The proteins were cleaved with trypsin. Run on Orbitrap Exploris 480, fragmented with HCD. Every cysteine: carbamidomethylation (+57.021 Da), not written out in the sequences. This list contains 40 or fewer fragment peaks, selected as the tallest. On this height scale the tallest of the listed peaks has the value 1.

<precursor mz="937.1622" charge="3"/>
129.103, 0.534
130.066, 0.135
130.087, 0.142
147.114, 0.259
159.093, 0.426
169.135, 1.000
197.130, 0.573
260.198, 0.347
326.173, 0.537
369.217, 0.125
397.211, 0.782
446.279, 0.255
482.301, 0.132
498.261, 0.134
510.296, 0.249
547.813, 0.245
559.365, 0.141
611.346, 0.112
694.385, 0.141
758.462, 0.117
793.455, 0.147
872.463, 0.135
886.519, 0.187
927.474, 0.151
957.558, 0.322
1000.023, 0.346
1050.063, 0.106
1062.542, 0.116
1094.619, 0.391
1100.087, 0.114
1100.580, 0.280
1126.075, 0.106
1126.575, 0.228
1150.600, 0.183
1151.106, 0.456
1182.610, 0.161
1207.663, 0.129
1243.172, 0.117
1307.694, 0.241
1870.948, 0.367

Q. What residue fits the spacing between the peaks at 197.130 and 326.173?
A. The gap equals 129.043 and corresponds to glutamate (E), which has a residue mass of 129.043.

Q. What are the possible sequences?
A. PVEALTTVKPYCNEIHAQAQLWLK, probability 0.99

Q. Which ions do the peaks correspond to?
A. a(2) 169.14 | b(4) 397.21 | b(2) 197.13 | b(3) 326.17 | y(1)-18 129.10 | y(19)^2 isotope 1151.11 | imm(W) 159.09 | y(9) 1094.62 | y(15) 1870.95 | y(2) 260.20 | y(16)^2 1000.02 | y(8) 957.56 | y(18)^2 isotope 1100.58 | y(1) 147.11 | y(3) 446.28 | b(5) 510.30 | y(9)^2 547.81 | b(20)^2 isotope 1126.58 | y(7) 886.52 | y(19)^2 1150.60 | b(21)^2 1182.61 | b(8)-18 793.46 | y(1)-17 130.09 | b(7)-18 694.39 | y(4) 559.37 | a(5) 482.30 | a(4) 369.22 | y(6) 758.46 | y(18)^2 1100.09 | b(6) 611.35 | b(20)^2 1126.08

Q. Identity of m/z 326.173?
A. For m/z 326.173, the assignment is b(3): the first 3 residues (PVE), charge 1+.

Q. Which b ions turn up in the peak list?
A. b2, b3, b4, b5, b6, b20 and b21.